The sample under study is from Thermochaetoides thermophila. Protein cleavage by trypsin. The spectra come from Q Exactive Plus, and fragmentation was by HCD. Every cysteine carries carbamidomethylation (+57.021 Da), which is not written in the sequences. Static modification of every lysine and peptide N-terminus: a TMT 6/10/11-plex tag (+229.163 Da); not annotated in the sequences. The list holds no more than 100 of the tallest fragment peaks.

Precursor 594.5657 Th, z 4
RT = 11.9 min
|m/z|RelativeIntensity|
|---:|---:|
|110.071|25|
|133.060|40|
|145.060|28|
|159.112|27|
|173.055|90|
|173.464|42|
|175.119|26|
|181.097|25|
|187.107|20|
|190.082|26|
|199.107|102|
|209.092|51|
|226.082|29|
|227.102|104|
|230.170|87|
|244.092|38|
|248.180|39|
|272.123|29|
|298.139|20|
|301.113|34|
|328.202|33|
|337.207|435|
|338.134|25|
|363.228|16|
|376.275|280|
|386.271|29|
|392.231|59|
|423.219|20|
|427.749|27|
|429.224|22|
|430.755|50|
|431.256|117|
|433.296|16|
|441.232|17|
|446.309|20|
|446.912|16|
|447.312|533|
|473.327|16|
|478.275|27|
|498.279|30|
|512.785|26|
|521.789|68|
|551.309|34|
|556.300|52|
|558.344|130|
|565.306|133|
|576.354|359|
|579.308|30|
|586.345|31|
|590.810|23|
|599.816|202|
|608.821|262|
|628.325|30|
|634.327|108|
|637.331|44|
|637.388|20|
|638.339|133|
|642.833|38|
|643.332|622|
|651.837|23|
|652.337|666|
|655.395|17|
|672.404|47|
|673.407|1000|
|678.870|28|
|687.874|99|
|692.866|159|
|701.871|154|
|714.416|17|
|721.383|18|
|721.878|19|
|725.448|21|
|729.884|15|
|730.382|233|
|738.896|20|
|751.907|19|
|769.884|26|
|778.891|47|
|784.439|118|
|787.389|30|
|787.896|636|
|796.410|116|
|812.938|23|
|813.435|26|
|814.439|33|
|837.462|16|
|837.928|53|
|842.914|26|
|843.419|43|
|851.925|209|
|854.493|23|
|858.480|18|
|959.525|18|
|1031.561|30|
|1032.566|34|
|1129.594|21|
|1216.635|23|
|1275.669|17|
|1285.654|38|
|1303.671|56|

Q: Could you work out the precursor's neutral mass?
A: Computed: 2374.234 Da. Method: (m/z − 1.00728) × 4.

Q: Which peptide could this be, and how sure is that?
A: RPLEETSSSSVGDQPEAK - 0.99

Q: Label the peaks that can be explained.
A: 376.28 is y(1); 447.31 is y(2); 576.35 is y(3); 673.41 is y(4); 337.21 is y(4)(2+); 386.27 is b(1); 725.45 is b(4); 363.23 is b(4)(2+); 854.49 is b(5); 427.75 is b(5)(2+); 478.28 is b(6)(2+); 521.79 is b(7)(2+); 1129.59 is b(8); 565.31 is b(8)(2+); 1216.64 is b(9); 608.82 is b(9)(2+); 1303.67 is b(10); 652.34 is b(10)(2+); 701.87 is b(11)(2+); 730.38 is b(12)(2+); 787.90 is b(13)(2+); 851.93 is b(14)(2+); 558.34 is y(3)-18; 655.40 is y(4)-18; 328.20 is y(4)-18(2+); 784.44 is y(5)-17; 392.23 is y(5)-18(2+); 837.46 is b(5)-17; 512.79 is b(7)-18(2+); 556.30 is b(8)-18(2+); 599.82 is b(9)-18(2+); 1285.65 is b(10)-18; 643.33 is b(10)-18(2+); 692.87 is b(11)-18(2+); 721.38 is b(12)-18(2+); 778.89 is b(13)-18(2+); 842.91 is b(14)-18(2+); 843.42 is b(14)-17(2+); 1275.67 is a(10); 145.06 is int GD-28; 159.11 is int SV-28; 173.06 is int GD; 187.11 is int SV; 199.11 is int PE-28; 209.09 is int PE-18; 227.10 is int PE; 244.09 is int DQ; 272.12 is int VGD; 298.14 is int PEA; 301.11 is int GDQ; 230.17 is tag ion; 721.88 is b(12)-18(2+) M+1

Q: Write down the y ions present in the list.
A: y1, y2, y3 and y4.